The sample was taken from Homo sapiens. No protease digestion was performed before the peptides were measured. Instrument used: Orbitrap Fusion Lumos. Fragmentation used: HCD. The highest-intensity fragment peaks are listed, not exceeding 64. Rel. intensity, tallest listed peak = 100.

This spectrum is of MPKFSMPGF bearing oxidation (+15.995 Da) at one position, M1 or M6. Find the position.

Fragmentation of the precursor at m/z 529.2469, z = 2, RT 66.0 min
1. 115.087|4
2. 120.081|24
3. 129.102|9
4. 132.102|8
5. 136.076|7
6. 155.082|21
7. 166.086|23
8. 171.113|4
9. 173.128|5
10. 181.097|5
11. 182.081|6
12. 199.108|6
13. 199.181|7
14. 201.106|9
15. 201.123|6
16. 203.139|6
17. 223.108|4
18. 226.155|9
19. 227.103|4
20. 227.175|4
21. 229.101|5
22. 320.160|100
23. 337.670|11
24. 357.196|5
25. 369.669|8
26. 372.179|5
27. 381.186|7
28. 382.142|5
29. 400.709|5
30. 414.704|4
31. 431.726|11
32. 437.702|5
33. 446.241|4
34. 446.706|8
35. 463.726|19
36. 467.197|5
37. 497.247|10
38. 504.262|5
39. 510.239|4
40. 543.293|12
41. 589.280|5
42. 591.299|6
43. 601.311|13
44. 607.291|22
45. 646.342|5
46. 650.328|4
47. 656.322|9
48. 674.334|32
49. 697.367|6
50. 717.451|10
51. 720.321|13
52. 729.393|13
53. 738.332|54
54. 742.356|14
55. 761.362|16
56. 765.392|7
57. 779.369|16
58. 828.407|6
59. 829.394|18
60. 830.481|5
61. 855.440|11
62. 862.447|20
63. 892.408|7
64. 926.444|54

The site is M6, and the peptide is written MPKFSM[Oxidation]PGF. y8++ at 463.726, y7+ at 829.394 and y8+ at 926.444 will fit M6 but will not fit M1.

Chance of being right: 99%
What each peak is: 320.160: y3+; 738.332: b6+; 926.444: y8+; 674.334: b6-CH4SO+; 120.081: immonium F; 166.086: y1+; 607.291: int(PKFSM[Oxidation]); 155.082: int(PG); 862.447: y8-CH4SO+; 463.726: y8++; 829.394: y7+; 720.321: b6-H2O+; 431.726: y8-CH4SO++; 497.247: prec-CH4SO++; 226.155: int(PK); 201.106: a2+; 446.706: b8++; 369.669: b6++; 765.392: y7-CH4SO+; 892.408: b8+; 591.299: b5+; 828.407: b8-CH4SO+; 437.702: b8-H2O++; 467.197: y4+; 504.262: b4+; 229.101: b2+; 382.142: int(FSM[Oxidation]); 357.196: b3+; 510.239: int(KFSM[Oxidation]); 223.108: y2+